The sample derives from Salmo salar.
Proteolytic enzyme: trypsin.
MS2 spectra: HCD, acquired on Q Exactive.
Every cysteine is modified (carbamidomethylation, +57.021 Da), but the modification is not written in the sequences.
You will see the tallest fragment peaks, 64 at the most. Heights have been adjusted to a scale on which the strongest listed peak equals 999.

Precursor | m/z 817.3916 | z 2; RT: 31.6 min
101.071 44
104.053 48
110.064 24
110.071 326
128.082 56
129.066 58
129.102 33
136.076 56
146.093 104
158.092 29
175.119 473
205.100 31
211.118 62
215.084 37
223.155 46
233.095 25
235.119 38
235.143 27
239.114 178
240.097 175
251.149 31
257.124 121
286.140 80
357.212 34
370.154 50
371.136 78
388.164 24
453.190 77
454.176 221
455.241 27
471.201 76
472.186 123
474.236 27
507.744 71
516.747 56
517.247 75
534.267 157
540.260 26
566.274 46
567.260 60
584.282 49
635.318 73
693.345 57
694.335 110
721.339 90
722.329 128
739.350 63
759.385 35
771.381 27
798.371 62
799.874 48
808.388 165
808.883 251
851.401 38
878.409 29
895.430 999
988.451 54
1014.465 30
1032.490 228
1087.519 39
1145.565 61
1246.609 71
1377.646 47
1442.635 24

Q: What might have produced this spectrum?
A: QQMTLHPYTPFDR [99%]

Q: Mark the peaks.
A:
101.071 → a1+
104.053 → imm M
110.071 → imm H
136.076 → imm Y
158.092 → y1-NH3+
175.119 → y1+
205.100 → int. MT-CO
215.084 → int. MT-H2O
223.155 → int. LH-CO
233.095 → int. MT
235.119 → int. HP
239.114 → b2-H2O+
240.097 → b2-NH3+
251.149 → int. LH
257.124 → b2+
370.154 → b3-H2O+
371.136 → b3-NH3+
388.164 → b3+
471.201 → b4-H2O+
472.186 → b4-NH3+
474.236 → int. QMTL
507.744 → y8-H2O++
516.747 → y8++
517.247 → y4-NH3+
534.267 → y4+
584.282 → b5-H2O+
635.318 → y5+
721.339 → b6-H2O+
722.329 → b6-NH3+
739.350 → b6+
798.371 → y6+
808.388 → p-H2O++
808.883 → p-NH3++
878.409 → y7-NH3+
895.430 → y7+
1014.465 → y8-H2O+
1032.490 → y8+
1145.565 → y9+
1246.609 → y10+
1377.646 → y11+
1442.635 → b12-NH3+